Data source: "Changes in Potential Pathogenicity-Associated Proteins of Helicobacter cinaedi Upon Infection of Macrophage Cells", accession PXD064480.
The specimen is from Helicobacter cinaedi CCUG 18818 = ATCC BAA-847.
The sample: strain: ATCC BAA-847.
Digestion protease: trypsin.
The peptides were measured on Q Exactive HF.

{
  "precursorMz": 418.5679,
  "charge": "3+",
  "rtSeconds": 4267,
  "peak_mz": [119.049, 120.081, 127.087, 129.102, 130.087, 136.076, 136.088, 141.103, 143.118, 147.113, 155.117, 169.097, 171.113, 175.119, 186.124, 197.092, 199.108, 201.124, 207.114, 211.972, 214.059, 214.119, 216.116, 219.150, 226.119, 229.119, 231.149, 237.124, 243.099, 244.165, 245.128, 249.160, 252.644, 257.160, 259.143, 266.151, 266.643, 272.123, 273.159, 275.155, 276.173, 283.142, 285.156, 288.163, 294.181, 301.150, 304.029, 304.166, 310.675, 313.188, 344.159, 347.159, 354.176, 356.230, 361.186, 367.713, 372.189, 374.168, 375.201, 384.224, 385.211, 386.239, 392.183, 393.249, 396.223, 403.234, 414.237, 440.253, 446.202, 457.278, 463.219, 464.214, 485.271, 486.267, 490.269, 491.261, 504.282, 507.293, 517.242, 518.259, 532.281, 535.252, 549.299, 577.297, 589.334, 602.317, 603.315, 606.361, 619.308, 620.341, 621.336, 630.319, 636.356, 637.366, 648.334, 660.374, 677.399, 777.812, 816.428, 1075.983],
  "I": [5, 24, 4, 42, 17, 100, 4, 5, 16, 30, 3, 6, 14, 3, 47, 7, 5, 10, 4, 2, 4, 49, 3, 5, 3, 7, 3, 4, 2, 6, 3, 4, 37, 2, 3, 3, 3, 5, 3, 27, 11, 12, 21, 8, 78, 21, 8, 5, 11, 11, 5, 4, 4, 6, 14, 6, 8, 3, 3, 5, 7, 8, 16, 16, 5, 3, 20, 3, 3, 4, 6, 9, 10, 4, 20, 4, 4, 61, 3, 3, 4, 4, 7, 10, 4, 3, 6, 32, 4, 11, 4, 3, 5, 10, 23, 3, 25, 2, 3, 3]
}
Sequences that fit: {"GKDLYAVNVFK": "99%"}
Modifications: none
Chemical formula: C59H92N14O16
Calculated monoisotopic mass: 1252.6816 Da
Error: +0.2 ppm
Matched intensity: 71%
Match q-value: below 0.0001
Neutral mass: 1252.682 Da
Fragment annotation: 120.08 [Imm-F], 129.10 [y1-H2O], 130.09 [y1-NH3], 136.08 [Imm-Y], 143.12 [AV-CO internal], 147.11 [y1], 169.10 [b2-NH3], 171.11 [AV internal], 186.12 [b2], 199.11 [b4-NH3++], 201.12 [DL-CO internal], 214.12 [VN internal], 229.12 [DL internal], 273.16 [a3], 276.17 [y2-H2O], 283.14 [b3-H2O], 285.16 [AVN internal], 294.18 [y2], 301.15 [b3], 313.19 [VNV internal], 361.19 [NVF internal], 384.22 [AVNV internal], 386.24 [a4], 392.18 [DLY internal], 393.25 [y3], 396.22 [b4-H2O], 414.24 [b4], 463.22 [DLYA internal], 490.27 [y4-NH3], 507.29 [y4], 549.30 [a5], 577.30 [b5], 589.33 [y5-NH3], 606.36 [y5], 620.34 [a6], 630.32 [b6-H2O], 648.33 [b6], 660.37 [y6-NH3], 677.40 [y6]